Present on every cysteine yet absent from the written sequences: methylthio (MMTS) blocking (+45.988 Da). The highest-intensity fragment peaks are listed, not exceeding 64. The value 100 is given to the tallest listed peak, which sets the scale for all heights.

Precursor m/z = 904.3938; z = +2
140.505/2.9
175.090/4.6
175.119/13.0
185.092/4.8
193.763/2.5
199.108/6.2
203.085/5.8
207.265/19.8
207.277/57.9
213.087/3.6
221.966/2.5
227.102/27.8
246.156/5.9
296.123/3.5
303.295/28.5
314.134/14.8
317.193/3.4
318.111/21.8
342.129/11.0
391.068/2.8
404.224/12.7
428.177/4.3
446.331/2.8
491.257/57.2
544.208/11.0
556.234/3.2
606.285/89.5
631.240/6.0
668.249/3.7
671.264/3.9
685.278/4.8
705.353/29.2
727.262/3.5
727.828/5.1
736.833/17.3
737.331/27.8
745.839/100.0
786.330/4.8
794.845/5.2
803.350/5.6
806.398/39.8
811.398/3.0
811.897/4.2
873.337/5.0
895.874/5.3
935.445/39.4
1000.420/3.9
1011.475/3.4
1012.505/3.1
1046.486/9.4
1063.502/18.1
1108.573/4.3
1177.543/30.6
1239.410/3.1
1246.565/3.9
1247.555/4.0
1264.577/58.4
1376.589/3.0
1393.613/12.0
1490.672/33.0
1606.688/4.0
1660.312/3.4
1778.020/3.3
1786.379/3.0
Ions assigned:
mz,ion
175.119,y1 +R
246.156,y2 +A
317.193,y3 +A
404.224,y4 +S
491.257,y5 +S
606.285,y6 +N[Deamidated]
705.353,y7 +V
806.398,y8 +T
935.445,y9 +E
1063.502,y10 +Q
1177.543,y11 +N
1264.577,y12 +S
1393.613,y13 +E
1490.672,y14 +P
745.839,y14++
803.350,y15++ +D
203.085,b2 +MA
318.111,b3 +D
544.208,b5 +PE
631.240,b6 +S
873.337,b8 +NQ
1246.565,y12-H2O
1247.555,y12-NH3
1376.589,y13-NH3
736.833,y14-H2O++
737.331,y14-NH3++
794.845,y15-NH3++
175.090,a2
895.874,precursor-NH3++
185.092,int. DP-CO
199.108,int. PE-CO
213.087,int. DP
227.102,int. PE
296.123,int. PES-H2O
314.134,int. PES
342.129,int. DPE
428.177,int. PESN
556.234,int. PESNQ
685.278,int. PESNQE
Proposed sequence: MADPESNQETVN[Deamidated]SSAAR (confidence 99%)
Mods: deamidation on N12
Elemental formula: C70H114N22O32S
Mass error: +2.2 ppm
Matched intensity: 80%
Neutral mass: 1806.773 Da

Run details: Sample organism: Mus musculus. The sample: strain: TSGFP trophoblast stem cell line; material: trophoblast stem cells; genotype: Tbl1x-3xFlag overexpression; treatment: PD0325901; dose: 3 µM; extract: anti-FLAG co-immunoprecipitation of nuclear extract, on-bead digest; method: Q Exactive HF. Proteins were digested with trypsin. The peptide ions were fragmented by HCD.